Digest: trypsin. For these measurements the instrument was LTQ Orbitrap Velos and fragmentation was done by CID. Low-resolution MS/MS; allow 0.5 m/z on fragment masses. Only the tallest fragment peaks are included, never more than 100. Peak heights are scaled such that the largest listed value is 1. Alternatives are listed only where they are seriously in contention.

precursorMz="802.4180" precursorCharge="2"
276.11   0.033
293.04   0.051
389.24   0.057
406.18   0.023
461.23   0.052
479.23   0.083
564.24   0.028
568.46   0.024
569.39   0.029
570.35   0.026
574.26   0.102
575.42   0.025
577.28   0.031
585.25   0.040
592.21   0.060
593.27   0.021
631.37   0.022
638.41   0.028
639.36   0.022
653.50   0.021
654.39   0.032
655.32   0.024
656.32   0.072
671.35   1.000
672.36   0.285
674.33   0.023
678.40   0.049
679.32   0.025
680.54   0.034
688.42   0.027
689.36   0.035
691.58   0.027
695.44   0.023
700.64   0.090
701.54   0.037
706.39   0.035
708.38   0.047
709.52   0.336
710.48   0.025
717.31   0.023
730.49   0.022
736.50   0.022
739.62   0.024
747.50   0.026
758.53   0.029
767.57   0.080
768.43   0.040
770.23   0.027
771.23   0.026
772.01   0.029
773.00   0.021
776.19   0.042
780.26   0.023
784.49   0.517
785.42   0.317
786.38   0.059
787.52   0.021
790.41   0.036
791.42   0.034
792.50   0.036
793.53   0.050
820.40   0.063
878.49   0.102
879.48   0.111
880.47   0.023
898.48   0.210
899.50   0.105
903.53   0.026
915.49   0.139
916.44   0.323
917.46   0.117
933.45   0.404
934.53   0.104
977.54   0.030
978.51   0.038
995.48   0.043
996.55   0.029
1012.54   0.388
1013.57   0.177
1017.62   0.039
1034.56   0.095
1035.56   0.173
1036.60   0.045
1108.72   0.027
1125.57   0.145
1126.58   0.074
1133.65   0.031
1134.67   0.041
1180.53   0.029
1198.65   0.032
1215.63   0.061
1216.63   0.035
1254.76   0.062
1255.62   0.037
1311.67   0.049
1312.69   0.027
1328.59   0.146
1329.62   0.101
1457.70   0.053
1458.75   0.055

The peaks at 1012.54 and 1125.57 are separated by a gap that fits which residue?
The distance between the peaks is 113.03, which fits the residue mass of leucine or isoleucine (L/I), 113.08.

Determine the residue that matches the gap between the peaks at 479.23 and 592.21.
The gap equals 112.98 and corresponds to leucine or isoleucine (L/I), which has a residue mass of 113.08.

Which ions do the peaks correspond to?
276.11 is y2, 389.24 is y3, 671.35 is y6, 784.49 is y7, 898.48 is y8, 1012.54 is y9, 1125.57 is y10, 709.52 is y12++, 479.23 is b4, 592.21 is b5, 706.39 is b6, 820.40 is b7, 933.45 is b8, 1215.63 is b11, 1328.59 is b12, 1457.70 is b13, 654.39 is y6-NH3, 995.48 is y9-NH3, 461.23 is b4-H2O, 689.36 is b6-NH3, 915.49 is b8-H2O, 916.44 is b8-NH3, 1198.65 is b11-NH3, 1311.67 is b12-NH3, 564.24 is a5, 678.40 is a6, 574.26 is y5 or b5-H2O, 593.27 is b5 13C, 672.36 is y6 13C, 785.42 is y7 13C, 899.50 is y8 13C, 917.46 is b8-NH3 13C, 934.53 is b8 13C, 996.55 is y9-NH3 13C, 1013.57 is y9 13C, 1216.63 is b11 13C, 1312.69 is b12-NH3 13C, 1329.62 is b12 13C, 1458.75 is b13 13C

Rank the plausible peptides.
SVYEINNLPNAIEK - 0.99

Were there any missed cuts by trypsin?
There are none.

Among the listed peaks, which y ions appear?
y2, y3, y6, y7, y8, y9, y10 and y12.